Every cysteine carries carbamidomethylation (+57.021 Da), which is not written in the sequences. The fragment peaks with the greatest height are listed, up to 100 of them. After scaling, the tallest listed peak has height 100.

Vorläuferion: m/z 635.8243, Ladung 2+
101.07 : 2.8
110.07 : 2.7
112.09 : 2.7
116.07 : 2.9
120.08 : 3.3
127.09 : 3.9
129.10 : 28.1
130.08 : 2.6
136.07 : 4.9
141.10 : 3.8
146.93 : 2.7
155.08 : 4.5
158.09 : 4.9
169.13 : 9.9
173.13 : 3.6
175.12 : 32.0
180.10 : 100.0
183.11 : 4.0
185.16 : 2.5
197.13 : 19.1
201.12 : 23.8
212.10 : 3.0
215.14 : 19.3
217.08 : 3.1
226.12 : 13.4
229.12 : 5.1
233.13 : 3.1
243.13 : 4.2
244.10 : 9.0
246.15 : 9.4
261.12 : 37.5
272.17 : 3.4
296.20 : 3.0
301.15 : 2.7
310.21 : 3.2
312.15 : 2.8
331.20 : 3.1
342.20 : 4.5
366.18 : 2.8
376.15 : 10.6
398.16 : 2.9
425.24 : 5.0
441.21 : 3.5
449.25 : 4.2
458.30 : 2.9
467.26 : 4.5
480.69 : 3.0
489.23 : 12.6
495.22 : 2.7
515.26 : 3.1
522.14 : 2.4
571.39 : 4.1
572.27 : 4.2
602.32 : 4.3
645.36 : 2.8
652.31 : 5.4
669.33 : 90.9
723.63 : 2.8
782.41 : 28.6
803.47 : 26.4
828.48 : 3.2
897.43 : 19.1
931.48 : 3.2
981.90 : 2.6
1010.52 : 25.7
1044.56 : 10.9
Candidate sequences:
- LM(ox)LDLPGGPGER [confident]
Explained intensity: 48% | Bonds covered: 7 of 11 | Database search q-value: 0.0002 | From protein: GP-PDE domain-containing protein (SCO5661, O86738) | Species: Streptomyces coelicolor
What each peak is:
  112.09 imm R-NH3
  158.09 y1-NH3
  175.12 y1
  197.13 b2-CH4SO
  212.10 internal-PGG
  233.13 a2
  261.12 b2
  310.21 b3-CH4SO
  342.20 internal-LDL
  366.18 internal-PGGPG
  376.15 internal-M(ox)LD
  425.24 b4-CH4SO
  441.21 y4-NH3
  489.23 b4
  495.22 internal-PGGPGE
  515.26 y5
  572.27 y6
  602.32 b5
  652.31 y7-NH3
  669.33 y7
  782.41 y8
  897.43 y9
  1010.52 y10

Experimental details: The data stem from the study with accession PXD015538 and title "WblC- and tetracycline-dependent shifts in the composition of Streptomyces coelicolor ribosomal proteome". Source species: Streptomyces coelicolor A3(2). The study tests whether the antibiotic-responsive transcription factor WblC (WhiB7) changes the protein composition of ribosomes during tetracycline stress in Streptomyces coelicolor. 70S ribosome fractions from untreated wild type, tetracycline-treated wild type and tetracycline-treated ΔwblC cells were compared by label-free quantitative proteomics. Proteolysis was carried out with trypsin. Acquisition details: instrument Q Exactive, fragmentation HCD.